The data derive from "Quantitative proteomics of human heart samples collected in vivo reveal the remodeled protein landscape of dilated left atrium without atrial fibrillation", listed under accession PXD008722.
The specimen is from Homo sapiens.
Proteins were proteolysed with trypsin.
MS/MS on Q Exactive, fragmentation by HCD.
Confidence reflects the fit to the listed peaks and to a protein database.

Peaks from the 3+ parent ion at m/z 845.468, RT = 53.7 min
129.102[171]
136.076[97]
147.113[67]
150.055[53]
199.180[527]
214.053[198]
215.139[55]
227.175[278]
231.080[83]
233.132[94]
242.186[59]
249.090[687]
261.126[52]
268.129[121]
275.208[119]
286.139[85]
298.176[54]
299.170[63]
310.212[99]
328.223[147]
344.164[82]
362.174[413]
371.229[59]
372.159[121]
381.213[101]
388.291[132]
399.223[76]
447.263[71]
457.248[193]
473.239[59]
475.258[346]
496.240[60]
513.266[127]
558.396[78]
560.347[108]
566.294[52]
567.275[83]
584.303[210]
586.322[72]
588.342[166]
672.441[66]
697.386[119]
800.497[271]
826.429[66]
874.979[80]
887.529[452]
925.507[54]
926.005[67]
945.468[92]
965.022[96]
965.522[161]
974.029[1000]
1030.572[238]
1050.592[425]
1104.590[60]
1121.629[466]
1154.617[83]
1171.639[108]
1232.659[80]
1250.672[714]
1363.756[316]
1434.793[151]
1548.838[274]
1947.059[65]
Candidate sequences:
1) IITM[+15.9949]LPTSINAIEAYSGANGILKK | 99%
Formula: C113H192N28O35S | Backbone bonds with an ion: 19 of 23 | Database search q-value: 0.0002 | Neutral mass: 2533.382 Da | Order not fixed by the main ion series: S8-I9, G17-A18, G20-I21
Marked peaks: 129.10 (y1-H2O) | 136.08 (imm(Y)) | 147.11 (y1) | 199.18 (a2) | 215.14 (int. IT) | 227.18 (b2) | 231.08 (int. TM[+15.9949]-H2O) | 233.13 (int. M[+15.9949]L-CO) | 242.19 (int. LK) | 249.09 (int. TM[+15.9949]) | 261.13 (int. M[+15.9949]L) | 268.13 (int. PTS-H2O) | 275.21 (y2) | 286.14 (int. PTS) | 299.17 (int. INA) | 310.21 (b3-H2O) | 328.22 (b3) | 344.16 (int. ITM[+15.9949]-H2O) | 362.17 (int. ITM[+15.9949]) | 388.29 (y3) | 399.22 (int. LPTS) | 447.26 (a4) | 457.25 (b4-H2O) | 475.26 (b4) | 513.27 (int. PTSIN) | 558.40 (y5) | 560.35 (a5) | 584.30 (int. PTSINA) | 588.34 (b5) | 672.44 (y6) | 800.50 (y8) | 874.98 (y17++) | 887.53 (y9) | 925.51 (y18++) | 926.01 (y18++ iso1) | 965.02 (y19-H2O++) | 965.52 (y19-NH3++) | 974.03 (y19++) | 1030.57 (y20++) | 1050.59 (y10) | 1121.63 (y11) | 1154.62 (y22++) | 1171.64 (b11) | 1232.66 (y12-H2O) | 1250.67 (y12) | 1363.76 (y13) | 1434.79 (y14) | 1548.84 (y15) | 1947.06 (y19)